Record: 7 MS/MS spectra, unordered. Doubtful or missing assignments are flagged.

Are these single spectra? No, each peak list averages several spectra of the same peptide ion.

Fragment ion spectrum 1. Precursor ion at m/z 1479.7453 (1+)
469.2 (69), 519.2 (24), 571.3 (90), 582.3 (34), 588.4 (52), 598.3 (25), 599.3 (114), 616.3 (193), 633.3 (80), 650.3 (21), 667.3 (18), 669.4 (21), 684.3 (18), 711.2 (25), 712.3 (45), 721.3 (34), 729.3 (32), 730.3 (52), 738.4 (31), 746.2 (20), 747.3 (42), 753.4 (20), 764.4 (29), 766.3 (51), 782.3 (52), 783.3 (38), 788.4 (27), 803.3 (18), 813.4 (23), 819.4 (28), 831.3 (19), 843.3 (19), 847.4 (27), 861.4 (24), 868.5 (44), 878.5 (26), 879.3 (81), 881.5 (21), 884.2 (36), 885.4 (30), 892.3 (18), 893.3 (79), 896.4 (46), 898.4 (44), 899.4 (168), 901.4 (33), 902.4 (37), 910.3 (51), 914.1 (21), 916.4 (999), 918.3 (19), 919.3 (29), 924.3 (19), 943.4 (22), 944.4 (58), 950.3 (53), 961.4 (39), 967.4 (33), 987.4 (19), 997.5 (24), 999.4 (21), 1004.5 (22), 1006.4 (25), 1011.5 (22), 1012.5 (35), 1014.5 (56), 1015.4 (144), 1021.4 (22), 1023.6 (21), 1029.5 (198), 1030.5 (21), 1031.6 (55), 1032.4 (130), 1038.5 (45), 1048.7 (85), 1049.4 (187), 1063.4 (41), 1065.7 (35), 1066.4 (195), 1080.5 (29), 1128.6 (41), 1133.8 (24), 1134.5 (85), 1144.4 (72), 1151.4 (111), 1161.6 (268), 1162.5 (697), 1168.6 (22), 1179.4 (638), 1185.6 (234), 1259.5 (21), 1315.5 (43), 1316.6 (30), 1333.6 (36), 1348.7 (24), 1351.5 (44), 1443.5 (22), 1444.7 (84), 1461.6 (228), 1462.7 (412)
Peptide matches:
1) MYGVLPWNAFPGK - firm, 99%
Molecular formula: C72H102N16O16S | Organism: Rattus norvegicus
Peaks accounted for:
- 916.4: y8+
- 1029.5: y9+
- 1185.6: y11+
- 1032.4: b9+
- 1179.4: b10+
- 616.3: y6-NH3+
- 899.4: y8-NH3+
- 1161.6: b10-H2O+
- 1162.5: b10-NH3+
- 633.3: y6+ or a6+
- 1461.6: parent-H2O+
- 1462.7: parent-NH3+
- 1030.5: y9+ isotope

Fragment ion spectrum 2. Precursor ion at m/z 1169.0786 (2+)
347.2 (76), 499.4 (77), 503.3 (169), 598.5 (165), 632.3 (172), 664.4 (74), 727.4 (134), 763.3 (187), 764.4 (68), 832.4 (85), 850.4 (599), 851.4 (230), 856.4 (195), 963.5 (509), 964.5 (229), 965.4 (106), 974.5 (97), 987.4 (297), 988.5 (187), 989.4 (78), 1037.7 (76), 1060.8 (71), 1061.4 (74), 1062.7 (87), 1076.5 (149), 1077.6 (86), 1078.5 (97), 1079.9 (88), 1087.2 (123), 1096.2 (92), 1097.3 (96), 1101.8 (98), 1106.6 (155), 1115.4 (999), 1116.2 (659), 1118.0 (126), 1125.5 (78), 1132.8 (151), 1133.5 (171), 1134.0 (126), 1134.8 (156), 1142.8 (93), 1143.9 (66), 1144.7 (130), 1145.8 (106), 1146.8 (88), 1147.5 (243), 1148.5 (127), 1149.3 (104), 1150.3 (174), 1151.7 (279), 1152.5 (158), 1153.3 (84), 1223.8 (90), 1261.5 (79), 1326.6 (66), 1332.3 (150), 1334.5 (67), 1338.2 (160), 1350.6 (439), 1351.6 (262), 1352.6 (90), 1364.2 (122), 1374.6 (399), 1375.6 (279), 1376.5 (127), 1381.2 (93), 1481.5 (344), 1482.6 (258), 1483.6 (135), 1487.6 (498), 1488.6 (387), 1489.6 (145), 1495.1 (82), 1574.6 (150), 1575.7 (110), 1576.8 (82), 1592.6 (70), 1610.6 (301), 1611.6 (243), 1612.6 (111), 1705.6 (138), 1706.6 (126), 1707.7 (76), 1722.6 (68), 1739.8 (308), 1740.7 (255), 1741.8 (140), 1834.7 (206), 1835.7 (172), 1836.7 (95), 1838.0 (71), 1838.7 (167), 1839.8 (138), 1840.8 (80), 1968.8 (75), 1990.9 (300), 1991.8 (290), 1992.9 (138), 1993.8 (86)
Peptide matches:
1) KAVAEVEEMC[Carbamidomethyl]NILSMEGVTVK - firm, 99%
Molecular formula: C98H169N25O34S3 | Organism: Rattus norvegicus
Peaks accounted for:
- 347.2: y3+
- 503.3: y5+
- 632.3: y6+
- 763.3: y7+
- 850.4: y8+
- 963.5: y9+
- 1076.5: y10+
- 1350.6: y12+
- 1481.5: y13+
- 1610.6: y14+
- 1739.8: y15+
- 1838.7: y16+
- 499.4: b5+
- 727.4: b7+
- 856.4: b8+
- 987.4: b9+
- 1147.5: b10+
- 1261.5: b11+
- 1374.6: b12+
- 1487.6: b13+
- 1574.6: b14+
- 1834.7: b16+
- 1990.9: b18+
- 832.4: y8-H2O+
- 1592.6: y14-H2O+
- 1722.6: y15-NH3+
- 1096.2: b20++ or y20-H2O++
- 764.4: y7+ isotope
- 851.4: y8+ isotope
- 964.5: y9+ isotope
- 988.5: b9+ isotope
- 1077.6: y10+ isotope
- 1148.5: b10+ isotope
- 1351.6: y12+ isotope
- 1375.6: b12+ isotope
- 1482.6: y13+ isotope
- 1488.6: b13+ isotope
- 1575.7: b14+ isotope
- 1611.6: y14+ isotope
- 1740.7: y15+ isotope
- 1835.7: b16+ isotope
- 1839.8: y16+ isotope
- 1991.8: b18+ isotope

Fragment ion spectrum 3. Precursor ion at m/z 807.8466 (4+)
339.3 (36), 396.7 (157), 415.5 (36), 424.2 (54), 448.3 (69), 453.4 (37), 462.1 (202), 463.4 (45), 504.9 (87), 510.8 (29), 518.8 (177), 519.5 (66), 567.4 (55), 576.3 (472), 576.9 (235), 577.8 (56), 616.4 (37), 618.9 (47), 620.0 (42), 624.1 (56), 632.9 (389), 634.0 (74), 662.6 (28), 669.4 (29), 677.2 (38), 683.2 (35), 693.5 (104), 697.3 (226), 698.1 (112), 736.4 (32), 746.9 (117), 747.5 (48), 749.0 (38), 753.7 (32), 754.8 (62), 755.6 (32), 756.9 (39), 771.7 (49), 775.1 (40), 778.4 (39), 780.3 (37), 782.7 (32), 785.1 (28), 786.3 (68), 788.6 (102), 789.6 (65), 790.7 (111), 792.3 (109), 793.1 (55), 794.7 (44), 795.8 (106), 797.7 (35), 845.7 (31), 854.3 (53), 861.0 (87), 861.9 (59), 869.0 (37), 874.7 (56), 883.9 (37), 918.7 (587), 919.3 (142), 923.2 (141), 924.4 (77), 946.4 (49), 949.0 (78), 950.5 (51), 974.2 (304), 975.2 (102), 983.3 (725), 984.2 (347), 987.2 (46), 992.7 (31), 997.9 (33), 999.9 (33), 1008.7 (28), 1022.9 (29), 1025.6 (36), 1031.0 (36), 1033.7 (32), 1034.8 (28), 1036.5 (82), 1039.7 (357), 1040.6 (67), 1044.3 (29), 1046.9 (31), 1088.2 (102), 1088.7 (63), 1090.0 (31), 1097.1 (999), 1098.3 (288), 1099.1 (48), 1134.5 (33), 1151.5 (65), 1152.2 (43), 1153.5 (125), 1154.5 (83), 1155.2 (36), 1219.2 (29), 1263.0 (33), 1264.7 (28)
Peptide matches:
1) HDGHDDDMIDIEDDLDDVIEEVEDSKSK - firm, 99%
Molecular formula: C131H202N34O59S | Organism: Rattus norvegicus
Peaks accounted for:
- 746.9: y13++
- 861.0: y15++
- 918.7: y16++
- 983.3: y17++
- 1039.7: y18++
- 1097.1: y19++
- 1153.5: y20++
- 677.2: b6+
- 923.2: b8+
- 462.1: b8++
- 1036.5: b9+
- 518.8: b9++
- 1151.5: b10+
- 576.3: b10++
- 632.9: b11++
- 697.3: b12++
- 1088.2: y19-H2O++
- 396.7: b7++ or y7++
- 693.5: y6+ or y18+++
- 792.3: y7+ or b7+
- 974.2: y25+++ or y17-H2O++

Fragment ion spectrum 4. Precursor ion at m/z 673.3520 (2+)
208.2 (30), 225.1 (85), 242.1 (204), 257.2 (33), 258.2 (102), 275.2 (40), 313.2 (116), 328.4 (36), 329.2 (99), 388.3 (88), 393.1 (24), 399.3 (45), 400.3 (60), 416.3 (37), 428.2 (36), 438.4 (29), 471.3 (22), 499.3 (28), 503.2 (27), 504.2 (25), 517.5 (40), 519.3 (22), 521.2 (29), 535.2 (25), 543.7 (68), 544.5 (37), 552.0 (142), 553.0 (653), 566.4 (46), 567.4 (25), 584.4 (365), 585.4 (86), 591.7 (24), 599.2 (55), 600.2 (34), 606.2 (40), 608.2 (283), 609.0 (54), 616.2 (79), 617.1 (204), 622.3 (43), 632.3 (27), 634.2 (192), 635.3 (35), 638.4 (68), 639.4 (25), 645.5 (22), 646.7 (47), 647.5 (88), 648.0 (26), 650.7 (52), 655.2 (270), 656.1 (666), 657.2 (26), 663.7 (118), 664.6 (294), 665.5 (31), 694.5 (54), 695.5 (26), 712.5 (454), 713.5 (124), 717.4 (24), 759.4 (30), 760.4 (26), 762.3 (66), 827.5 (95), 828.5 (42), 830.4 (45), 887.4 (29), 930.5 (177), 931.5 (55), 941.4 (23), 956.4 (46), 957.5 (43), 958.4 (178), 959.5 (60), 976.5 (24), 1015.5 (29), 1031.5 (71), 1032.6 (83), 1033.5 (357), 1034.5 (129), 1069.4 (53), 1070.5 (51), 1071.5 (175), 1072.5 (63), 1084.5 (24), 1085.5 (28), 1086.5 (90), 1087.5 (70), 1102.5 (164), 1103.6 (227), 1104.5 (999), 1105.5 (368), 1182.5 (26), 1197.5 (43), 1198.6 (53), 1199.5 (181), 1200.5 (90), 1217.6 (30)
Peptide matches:
1) LQACCDKPVLQK - firm, 99%
Molecular formula: C57H100N16O17S2 | Organism: Rattus norvegicus
Peaks accounted for:
- 275.2: y2+
- 388.3: y3+
- 584.4: y5+
- 712.5: y6+
- 827.5: y7+
- 930.5: y8+
- 1033.5: y9+
- 1104.5: y10+
- 553.0: y10++
- 242.1: b2+
- 313.2: b3+
- 416.3: b4+
- 519.3: b5+
- 634.2: b6+
- 762.3: b7+
- 958.4: b9+
- 1071.5: b10+
- 1199.5: b11+
- 257.2: y2-H2O+
- 258.2: y2-NH3+
- 566.4: y5-H2O+
- 1015.5: y9-H2O+
- 1086.5: y10-H2O+
- 225.1: b2-NH3+
- 616.2: b6-H2O+
- 941.4: b9-NH3+
- 1182.5: b11-NH3+
- 606.2: a6+
- 617.1: b6-NH3+ or y11++
- 664.6: parent-H2O++
- 585.4: y5+ isotope
- 635.3: b6+ isotope
- 713.5: y6+ isotope
- 828.5: y7+ isotope
- 931.5: y8+ isotope
- 959.5: b9+ isotope
- 1034.5: y9+ isotope
- 1072.5: b10+ isotope
- 1105.5: y10+ isotope
- 1200.5: b11+ isotope

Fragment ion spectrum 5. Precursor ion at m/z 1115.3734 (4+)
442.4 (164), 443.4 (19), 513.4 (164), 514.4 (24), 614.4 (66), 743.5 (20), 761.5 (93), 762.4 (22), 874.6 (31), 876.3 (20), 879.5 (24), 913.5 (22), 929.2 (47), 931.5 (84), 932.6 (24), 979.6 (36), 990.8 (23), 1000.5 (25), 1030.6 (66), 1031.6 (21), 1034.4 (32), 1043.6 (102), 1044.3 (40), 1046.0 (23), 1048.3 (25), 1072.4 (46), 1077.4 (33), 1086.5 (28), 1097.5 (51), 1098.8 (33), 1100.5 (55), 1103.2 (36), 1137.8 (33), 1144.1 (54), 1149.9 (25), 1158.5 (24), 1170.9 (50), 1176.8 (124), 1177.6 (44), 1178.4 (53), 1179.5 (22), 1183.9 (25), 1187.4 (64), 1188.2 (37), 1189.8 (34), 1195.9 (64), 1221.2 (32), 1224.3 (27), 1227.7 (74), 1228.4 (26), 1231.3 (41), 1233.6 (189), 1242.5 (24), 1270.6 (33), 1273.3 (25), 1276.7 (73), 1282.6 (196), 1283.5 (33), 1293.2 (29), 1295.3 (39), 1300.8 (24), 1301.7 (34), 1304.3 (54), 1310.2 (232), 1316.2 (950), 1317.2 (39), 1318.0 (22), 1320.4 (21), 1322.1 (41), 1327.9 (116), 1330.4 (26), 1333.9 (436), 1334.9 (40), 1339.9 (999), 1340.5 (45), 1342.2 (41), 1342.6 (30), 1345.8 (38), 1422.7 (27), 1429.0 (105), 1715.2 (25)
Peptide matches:
1) LDGHKVLTALQAVQGLLVTQGGSSSQTPLLQSTVVGLFTAPGLR - firm, 99%
Molecular formula: C198H333N55O61 | Organism: Rattus norvegicus
Peaks accounted for:
- 442.4: y4+
- 513.4: y5+
- 614.4: y6+
- 761.5: y7+
- 874.6: y8+
- 931.5: y9+
- 1187.4: y24++
- 1176.8: b11+
- 1231.3: b25++
- 1295.3: b26++
- 1345.8: b27++
- 1715.2: b34++
- 1233.6: b37+++
- 1282.6: b38+++
- 1316.2: b39+++
- 1339.9: b40+++
- 743.5: y7-H2O+
- 1300.8: y13-NH3+
- 1310.2: b39-H2O+++
- 1333.9: b40-H2O+++
- 1429.0: b43+++ or y14-NH3+
- 443.4: y4+ isotope
- 514.4: y5+ isotope
- 762.4: y7+ isotope
- 932.6: y9+ isotope

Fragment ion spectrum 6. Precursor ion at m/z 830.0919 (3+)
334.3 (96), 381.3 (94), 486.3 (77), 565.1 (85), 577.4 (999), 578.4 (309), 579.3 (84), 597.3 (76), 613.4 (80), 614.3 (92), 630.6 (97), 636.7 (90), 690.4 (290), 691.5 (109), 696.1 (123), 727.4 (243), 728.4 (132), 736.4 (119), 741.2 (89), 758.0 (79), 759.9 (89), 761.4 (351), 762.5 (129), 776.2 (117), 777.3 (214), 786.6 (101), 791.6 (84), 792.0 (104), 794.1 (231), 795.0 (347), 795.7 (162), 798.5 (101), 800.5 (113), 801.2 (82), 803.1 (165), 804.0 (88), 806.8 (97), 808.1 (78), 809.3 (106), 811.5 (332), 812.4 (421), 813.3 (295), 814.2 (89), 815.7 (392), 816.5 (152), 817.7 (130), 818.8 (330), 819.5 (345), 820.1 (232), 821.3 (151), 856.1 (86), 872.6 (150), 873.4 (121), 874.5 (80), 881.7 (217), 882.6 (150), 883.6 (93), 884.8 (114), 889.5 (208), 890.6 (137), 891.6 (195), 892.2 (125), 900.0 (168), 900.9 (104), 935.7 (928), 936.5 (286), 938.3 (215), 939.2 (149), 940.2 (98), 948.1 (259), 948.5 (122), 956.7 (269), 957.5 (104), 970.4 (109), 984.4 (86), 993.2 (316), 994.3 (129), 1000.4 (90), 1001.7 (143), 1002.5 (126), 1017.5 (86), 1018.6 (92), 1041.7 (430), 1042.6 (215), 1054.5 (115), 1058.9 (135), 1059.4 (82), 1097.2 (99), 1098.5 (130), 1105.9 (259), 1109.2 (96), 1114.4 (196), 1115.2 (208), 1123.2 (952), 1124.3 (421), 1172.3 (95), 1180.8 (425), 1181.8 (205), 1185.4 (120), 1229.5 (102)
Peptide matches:
1) KDEIQLDQQMNQQQALPVHPK - firm, 99%
Molecular formula: C106H174N32O35S | Organism: Rattus norvegicus
Peaks accounted for:
- 381.3: y3+
- 577.4: y5+
- 690.4: y6+
- 761.4: y7+
- 889.5: y8+
- 1017.5: y9+
- 630.6: y11++
- 696.1: y12++
- 759.9: y13++
- 881.7: y15++
- 938.3: y16++
- 1180.8: y20++
- 486.3: b4+
- 614.3: b5+
- 727.4: b6+
- 970.4: b8+
- 1098.5: b9+
- 1229.5: b10+
- 736.4: b12++
- 800.5: b13++
- 900.0: b15++
- 956.7: b16++
- 1054.5: b18++
- 597.3: b5-NH3+
- 1123.2: y19++ or b19++
- 578.4: y5+ isotope
- 691.5: y6+ isotope
- 728.4: b6+ isotope
- 762.5: y7+ isotope
- 890.6: y8+ isotope

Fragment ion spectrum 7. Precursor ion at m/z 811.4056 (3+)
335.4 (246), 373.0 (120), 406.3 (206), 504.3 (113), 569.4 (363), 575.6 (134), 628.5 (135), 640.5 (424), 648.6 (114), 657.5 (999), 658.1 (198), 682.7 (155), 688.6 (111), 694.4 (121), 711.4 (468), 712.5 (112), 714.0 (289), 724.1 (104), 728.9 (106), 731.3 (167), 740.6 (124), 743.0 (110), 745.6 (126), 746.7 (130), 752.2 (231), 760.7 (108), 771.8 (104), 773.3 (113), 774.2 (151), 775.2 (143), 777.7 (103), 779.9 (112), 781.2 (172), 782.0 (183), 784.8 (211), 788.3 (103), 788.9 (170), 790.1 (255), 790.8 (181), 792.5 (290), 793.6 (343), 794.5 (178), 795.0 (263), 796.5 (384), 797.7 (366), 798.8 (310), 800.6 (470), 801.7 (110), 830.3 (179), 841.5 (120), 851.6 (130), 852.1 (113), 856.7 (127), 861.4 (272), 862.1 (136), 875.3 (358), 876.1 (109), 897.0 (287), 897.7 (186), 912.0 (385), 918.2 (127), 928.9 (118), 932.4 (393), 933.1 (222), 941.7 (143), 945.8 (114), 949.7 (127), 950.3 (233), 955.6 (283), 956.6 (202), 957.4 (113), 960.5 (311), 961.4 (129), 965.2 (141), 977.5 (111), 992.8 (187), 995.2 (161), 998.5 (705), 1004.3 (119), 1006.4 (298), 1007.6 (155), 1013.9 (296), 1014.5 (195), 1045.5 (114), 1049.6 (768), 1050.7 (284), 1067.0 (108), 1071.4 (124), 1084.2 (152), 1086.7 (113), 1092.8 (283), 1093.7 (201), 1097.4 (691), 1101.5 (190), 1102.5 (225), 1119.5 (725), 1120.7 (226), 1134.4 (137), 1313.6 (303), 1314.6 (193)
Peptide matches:
1) LVNVSSMGAM[Oxidation]IPFQMVAAYASTK - fair, 80%
2) LVNVSSM[Oxidation]GAMIPFQMVAAYASTK - speculative, 20%
The site of the modification is ambiguous.
Organism: Rattus norvegicus
Peaks accounted for for the first candidate:
- 406.3: y4+
- 569.4: y5+
- 640.5: y6+
- 711.4: y7+
- 1313.6: y12+
- 657.5: y12++
- 714.0: y13++
- 851.6: y16++
- 960.5: y18++
- 1004.3: y19++
- 731.3: b7+
- 788.3: b8+
- 1006.4: b10+
- 1119.5: b11+
- 746.7: b14++
- 861.4: b16++
- 897.0: b17++
- 932.4: b18++
- 1013.9: b19++
- 1049.6: b20++
- 712.5: y7+ isotope
- 1007.6: b10+ isotope
- 1120.7: b11+ isotope
- 1314.6: y12+ isotope

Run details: Sample organism: Rattus norvegicus. Fragmentation technique: CID. The fragment scans are low resolution (about ±0.5 m/z).